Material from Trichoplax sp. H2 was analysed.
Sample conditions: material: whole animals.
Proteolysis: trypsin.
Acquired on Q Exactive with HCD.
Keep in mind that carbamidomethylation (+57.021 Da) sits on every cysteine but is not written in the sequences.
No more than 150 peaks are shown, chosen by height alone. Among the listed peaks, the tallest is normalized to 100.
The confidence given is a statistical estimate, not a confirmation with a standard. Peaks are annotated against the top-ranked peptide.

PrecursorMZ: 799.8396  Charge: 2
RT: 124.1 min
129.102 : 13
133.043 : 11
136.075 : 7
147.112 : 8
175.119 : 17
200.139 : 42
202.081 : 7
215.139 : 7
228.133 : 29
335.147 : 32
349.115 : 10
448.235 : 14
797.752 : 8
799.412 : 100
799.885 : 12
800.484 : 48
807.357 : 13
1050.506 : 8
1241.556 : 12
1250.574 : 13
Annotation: 175.119 y1, 335.147 y2, 448.235 y3, 807.357 y6, 1250.574 y10, 202.081 b3, 349.115 b4, 200.139 int. LN-CO, 228.133 int. LN, 133.043 immonium C(cam)
Rank 1: SGGM(ox)SNELNNMICR
ID confidence: very likely, 90%
Mods: oxidation on M4; Elemental formula: C60H103N21O24S3; Monoisotopic mass: 1597.6647 Da; Precursor mass error: -0.0 ppm; Explained intensity: 46%; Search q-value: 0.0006; Order not fixed by the main ion series: S1-G3, S5-L8, N9-M11